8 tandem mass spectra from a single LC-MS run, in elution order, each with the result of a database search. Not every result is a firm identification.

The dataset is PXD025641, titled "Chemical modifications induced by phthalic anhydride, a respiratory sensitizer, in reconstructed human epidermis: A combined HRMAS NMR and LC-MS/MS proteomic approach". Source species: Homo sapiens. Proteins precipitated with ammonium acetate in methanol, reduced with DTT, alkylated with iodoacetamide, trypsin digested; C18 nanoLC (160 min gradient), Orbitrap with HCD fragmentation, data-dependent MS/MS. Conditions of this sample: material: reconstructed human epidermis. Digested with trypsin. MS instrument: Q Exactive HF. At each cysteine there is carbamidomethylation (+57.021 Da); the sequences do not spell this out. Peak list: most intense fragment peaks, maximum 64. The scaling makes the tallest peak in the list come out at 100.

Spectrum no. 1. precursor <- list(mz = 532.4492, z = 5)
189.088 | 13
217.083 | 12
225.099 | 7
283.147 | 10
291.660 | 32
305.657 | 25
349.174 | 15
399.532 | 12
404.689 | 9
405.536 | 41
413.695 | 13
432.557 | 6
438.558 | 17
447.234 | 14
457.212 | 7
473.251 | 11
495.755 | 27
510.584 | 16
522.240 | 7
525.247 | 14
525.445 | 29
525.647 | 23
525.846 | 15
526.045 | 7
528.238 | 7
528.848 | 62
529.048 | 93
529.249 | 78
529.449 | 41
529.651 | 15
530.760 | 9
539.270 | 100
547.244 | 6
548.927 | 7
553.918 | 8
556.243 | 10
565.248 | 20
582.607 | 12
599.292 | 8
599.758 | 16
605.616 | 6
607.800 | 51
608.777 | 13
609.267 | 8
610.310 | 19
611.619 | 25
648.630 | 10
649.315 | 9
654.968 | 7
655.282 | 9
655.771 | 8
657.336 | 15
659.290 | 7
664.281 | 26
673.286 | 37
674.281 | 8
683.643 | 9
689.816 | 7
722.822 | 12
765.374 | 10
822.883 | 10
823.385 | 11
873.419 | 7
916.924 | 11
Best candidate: QRTSHSESTDSEVHSGGSHRPHSR
Confidence: fairly high, 90%
Protein match: Filaggrin-2 (FLG2, Q5D862)
Species: Homo sapiens
Matched peaks: 189.09: internal TS | 217.08: internal SE | 225.10: internal SH | 305.66: b5 2+ | 349.17: b6 2+ | 404.69: b7-H2O 2+ | 405.54: y11 3+ | 413.70: b7 2+ | 438.56: y12 3+ | 457.21: b8 2+ | 473.25: b4 | 495.76: y9 2+ | 510.58: y14 3+ | 528.85: prec-H2O 5+ | 529.05: prec-NH3 5+ | 529.25: prec-NH3 5+ isotope | 529.45: prec-NH3 5+ 2nd isotope | 529.65: prec-NH3 5+ 3rd isotope | 530.76: y10-NH3 2+ | 539.27: y10 2+ | 548.93: y15 3+ | 556.24: b10-H2O 2+ | 565.25: b10 2+ | 582.61: y16 3+ | 599.29: y11-NH3 2+ | 599.76: b11-H2O 2+ | 607.80: y11 2+ | 610.31: b5 | 611.62: y17 3+ | 657.34: y12 2+ | 664.28: b12-H2O 2+ | 673.29: b12 2+ | 683.64: y19 3+ | 722.82: b13 2+ | 765.37: y14 2+ | 822.88: y15 2+ | 823.39: y15 2+ isotope | 916.92: y17 2+

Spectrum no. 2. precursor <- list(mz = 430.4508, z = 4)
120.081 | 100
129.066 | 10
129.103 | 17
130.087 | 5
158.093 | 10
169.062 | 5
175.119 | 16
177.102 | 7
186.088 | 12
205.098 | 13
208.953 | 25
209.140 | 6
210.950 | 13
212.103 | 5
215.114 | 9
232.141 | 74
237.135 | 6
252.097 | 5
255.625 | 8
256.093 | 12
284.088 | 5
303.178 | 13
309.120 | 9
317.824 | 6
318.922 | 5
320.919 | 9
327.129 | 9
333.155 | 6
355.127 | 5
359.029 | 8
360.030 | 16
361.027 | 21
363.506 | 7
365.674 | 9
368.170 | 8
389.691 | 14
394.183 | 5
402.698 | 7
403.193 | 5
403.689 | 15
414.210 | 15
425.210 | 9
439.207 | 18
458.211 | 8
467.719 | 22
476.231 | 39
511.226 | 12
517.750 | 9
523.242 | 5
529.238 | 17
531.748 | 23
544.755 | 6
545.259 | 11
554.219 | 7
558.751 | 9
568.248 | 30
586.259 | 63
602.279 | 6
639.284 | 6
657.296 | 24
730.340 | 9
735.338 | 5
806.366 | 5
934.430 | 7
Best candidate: FGQGVDNAAGQAGNEAGR
Confidence: fairly high, 90%
Protein match: Suprabasin (SBSN, Q6UWP8)
Species: Homo sapiens
Matched peaks: 120.08: Imm-F | 129.07: internal AG | 158.09: y1-NH3 | 175.12: y1 | 177.10: a2 | 186.09: internal GQ | 205.10: b2 | 215.11: y2-NH3 | 232.14: y2 | 303.18: y3 | 333.16: b3 | 414.21: y4-H2O | 529.24: y5-NH3 | 586.26: b6-H2O | 657.30: y7-NH3

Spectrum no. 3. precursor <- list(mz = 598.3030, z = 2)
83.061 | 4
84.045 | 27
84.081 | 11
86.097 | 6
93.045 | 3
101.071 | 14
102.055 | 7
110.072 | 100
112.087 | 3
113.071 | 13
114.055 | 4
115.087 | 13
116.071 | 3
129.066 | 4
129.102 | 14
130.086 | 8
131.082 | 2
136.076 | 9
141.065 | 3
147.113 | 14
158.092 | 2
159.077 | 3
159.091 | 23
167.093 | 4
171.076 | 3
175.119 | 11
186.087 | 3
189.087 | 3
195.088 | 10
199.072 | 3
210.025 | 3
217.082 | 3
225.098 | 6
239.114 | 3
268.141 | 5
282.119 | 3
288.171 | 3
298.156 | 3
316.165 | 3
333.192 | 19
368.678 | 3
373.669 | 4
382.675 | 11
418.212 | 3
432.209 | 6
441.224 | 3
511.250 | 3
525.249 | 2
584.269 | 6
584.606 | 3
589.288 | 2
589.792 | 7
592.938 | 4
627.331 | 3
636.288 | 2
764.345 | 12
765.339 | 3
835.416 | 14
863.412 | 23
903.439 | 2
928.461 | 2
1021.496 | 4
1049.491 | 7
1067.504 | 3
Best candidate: [Gln->pyro-Glu]-QRHGSSQVWK
Confidence: high, 99%
Protein match: Filaggrin-2 (FLG2, Q5D862)
Species: Homo sapiens
Matched peaks: 84.05: a1 | 84.08: Imm-K-NH3 | 101.07: Imm-Q | 110.07: Imm-H | 112.09: Imm-R-NH3 | 129.10: y1-H2O | 130.09: y1-NH3 | 147.11: y1 | 159.09: Imm-W | 167.09: internal HG-CO | 195.09: internal HG | 268.14: b2 | 282.12: internal HGS | 316.17: y2-NH3 | 333.19: y2 | 373.67: b7-H2O 2+ | 382.68: b7 2+ | 432.21: b8 2+ | 525.25: b9 2+ | 589.79: prec-NH3 2+ | 636.29: b6 | 764.35: b7 | 835.42: a8 | 863.41: b8 | 928.46: y8 | 1021.50: a9 | 1049.49: b9

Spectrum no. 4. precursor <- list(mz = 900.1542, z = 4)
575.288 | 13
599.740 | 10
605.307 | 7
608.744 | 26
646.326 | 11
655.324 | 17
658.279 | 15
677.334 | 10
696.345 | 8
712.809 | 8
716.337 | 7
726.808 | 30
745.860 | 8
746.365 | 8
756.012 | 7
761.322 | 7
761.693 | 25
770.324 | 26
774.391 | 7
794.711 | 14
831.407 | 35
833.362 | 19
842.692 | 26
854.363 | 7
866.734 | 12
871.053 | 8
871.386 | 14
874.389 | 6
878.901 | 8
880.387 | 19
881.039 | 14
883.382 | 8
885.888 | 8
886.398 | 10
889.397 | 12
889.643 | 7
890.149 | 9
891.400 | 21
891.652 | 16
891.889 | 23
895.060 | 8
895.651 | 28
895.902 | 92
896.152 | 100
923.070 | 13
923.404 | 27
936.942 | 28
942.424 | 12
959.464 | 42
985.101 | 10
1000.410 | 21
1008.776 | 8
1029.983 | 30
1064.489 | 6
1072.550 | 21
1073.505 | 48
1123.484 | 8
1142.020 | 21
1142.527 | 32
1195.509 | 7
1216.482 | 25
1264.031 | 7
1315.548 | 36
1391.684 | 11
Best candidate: RGSGHSESSDSEVHSWGSHTHSGHIQGQAGSQQR
Confidence: fairly high, 90%
Protein match: Filaggrin-2 (FLG2, Q5D862)
Species: Homo sapiens
Matched peaks: 575.29: y5 | 599.74: b12-H2O 2+ | 605.31: y11 2+ | 608.74: b12 2+ | 646.33: y6 | 658.28: b13 2+ | 677.33: y13 2+ | 726.81: b14 2+ | 745.86: y14 2+ | 746.37: y14 2+ isotope | 761.32: b15-H2O 2+ | 761.69: y21 3+ | 770.32: b15 2+ | 774.39: y7 | 794.71: y22 3+ | 831.41: y8 | 842.69: b24 3+ | 854.36: b16-H2O 2+ | 866.73: y24 3+ | 880.39: b25 3+ | 895.65: prec-H2O 4+ | 895.90: prec-NH3 4+ | 896.15: prec-NH3 4+ isotope | 923.07: b26 3+ | 923.40: b26 3+ isotope | 936.94: y18 2+ | 959.46: y9 | 1000.41: b10 | 1029.98: y19 2+ | 1064.49: y20-H2O 2+ | 1072.55: y10 | 1073.51: y20 2+ | 1142.02: y21 2+ | 1142.53: y21 2+ isotope | 1216.48: b12 | 1315.55: b13

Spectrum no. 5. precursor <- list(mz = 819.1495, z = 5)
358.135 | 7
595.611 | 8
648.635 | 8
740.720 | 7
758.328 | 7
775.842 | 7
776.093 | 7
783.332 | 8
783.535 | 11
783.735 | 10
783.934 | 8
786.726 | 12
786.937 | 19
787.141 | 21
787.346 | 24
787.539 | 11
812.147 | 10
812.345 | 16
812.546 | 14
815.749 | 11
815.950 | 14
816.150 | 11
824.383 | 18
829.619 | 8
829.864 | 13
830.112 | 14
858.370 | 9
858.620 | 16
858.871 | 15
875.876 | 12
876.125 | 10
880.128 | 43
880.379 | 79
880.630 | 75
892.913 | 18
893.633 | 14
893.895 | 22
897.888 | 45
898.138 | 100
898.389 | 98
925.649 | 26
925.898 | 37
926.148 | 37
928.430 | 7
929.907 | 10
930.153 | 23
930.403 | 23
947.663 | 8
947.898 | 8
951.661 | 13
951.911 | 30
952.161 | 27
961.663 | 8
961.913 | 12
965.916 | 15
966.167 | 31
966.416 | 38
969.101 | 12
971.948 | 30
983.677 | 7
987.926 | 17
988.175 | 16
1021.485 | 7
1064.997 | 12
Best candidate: GSSGSQASDSEGHSEESDTQSVSAHGQAGPHQQSHQESTR
Confidence: low, 60%
Competing matches: something unlisted - low, 40%
Matched peaks: 358.14: b5-H2O | 595.61: y16 3+ | 815.75: prec-NH3 5+ | 815.95: prec-NH3 5+ isotope | 816.15: prec-NH3 5+ 2nd isotope | 824.38: y15 2+ | 892.91: y16 2+ | 928.43: y17 2+ | 969.10: y27 3+ | 971.95: y18 2+ | 1021.49: y19 2+ | 1065.00: y20 2+

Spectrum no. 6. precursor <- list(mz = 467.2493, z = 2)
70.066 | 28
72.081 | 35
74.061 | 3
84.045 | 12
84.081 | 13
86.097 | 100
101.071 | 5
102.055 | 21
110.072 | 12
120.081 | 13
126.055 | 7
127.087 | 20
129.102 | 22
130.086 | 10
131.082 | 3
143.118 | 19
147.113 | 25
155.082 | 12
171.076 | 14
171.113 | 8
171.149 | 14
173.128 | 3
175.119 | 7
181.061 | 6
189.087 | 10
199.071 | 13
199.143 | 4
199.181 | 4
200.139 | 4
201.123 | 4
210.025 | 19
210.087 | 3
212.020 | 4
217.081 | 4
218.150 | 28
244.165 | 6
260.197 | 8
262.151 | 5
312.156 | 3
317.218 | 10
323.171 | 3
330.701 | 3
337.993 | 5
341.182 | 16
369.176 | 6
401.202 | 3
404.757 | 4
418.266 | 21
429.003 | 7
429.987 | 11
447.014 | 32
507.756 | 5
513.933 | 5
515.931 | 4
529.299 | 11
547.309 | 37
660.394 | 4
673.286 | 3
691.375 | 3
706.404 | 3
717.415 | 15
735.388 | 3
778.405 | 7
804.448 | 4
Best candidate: ESGLETVAK
Confidence: high, 99%
Protein match: Glucose-6-phosphate exchanger SLC37A2 (SLC37A2, Q8TED4)
Species: Homo sapiens
Matched peaks: 72.08: Imm-V | 74.06: Imm-T | 84.05: Imm-E-H2O | 84.08: Imm-K-NH3 | 86.10: Imm-L/I | 102.06: a1 | 129.10: y1-H2O | 130.09: y1-NH3 | 143.12: internal GL-CO | 147.11: y1 | 171.11: internal GL | 189.09: a2 | 199.07: b2-H2O | 200.14: y2-H2O | 201.12: y2-NH3 | 217.08: b2 | 218.15: y2 | 317.22: y3 | 330.70: y6 2+ | 369.18: b4-H2O | 401.20: internal GLET | 418.27: y4 | 529.30: y5-H2O | 547.31: y5 | 660.39: y6 | 717.42: y7 | 804.45: y8

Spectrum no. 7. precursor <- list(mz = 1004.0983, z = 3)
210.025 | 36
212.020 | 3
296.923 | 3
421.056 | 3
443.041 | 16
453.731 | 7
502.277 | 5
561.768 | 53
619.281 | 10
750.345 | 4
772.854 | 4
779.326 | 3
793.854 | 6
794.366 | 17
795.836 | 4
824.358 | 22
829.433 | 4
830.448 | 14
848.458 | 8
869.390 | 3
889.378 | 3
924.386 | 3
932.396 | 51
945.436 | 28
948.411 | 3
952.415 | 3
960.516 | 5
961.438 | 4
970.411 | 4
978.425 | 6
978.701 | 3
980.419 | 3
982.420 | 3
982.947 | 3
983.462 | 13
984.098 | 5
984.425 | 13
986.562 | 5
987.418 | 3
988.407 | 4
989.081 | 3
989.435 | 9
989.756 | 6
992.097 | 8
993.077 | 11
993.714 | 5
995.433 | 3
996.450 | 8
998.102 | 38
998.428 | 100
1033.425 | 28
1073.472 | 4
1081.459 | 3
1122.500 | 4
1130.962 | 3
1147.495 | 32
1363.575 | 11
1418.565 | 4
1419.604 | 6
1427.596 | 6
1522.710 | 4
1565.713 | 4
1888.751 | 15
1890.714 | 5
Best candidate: RQGSSVSQDSDSEGHSEDSERWSGSASR
Confidence: fairly high, 90%
Protein match: Filaggrin (FLG, P20930)
Species: Homo sapiens
Matched peaks: 453.73: y8 2+ | 561.77: y10 2+ | 619.28: y11 2+ | 750.35: y7 | 779.33: b15 2+ | 795.84: y14 2+ | 824.36: y15 2+ | 932.40: y17 2+ | 945.44: b9 | 988.41: b19 2+ | 998.10: prec-H2O 3+ | 998.43: prec-NH3 3+ | 1033.43: y19 2+ | 1130.96: b21 2+ | 1147.50: b11 | 1363.58: b13 | 1418.57: b27 2+ | 1427.60: y27 2+ | 1888.75: b18

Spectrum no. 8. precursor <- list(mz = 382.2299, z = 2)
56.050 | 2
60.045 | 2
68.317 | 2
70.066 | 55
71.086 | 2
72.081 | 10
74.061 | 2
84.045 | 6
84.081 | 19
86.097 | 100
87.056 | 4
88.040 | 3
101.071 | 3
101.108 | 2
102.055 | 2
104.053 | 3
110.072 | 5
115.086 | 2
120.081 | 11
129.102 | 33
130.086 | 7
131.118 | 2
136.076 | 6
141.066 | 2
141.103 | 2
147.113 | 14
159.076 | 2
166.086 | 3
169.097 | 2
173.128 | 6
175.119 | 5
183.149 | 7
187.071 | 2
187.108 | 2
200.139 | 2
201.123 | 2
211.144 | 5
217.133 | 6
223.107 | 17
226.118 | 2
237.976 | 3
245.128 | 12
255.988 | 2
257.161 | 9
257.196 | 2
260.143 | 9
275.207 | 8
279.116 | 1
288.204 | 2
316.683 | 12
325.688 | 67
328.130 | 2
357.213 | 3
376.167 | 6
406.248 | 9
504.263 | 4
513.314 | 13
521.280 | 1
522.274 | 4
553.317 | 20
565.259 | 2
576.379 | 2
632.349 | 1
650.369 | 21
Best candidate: no confident match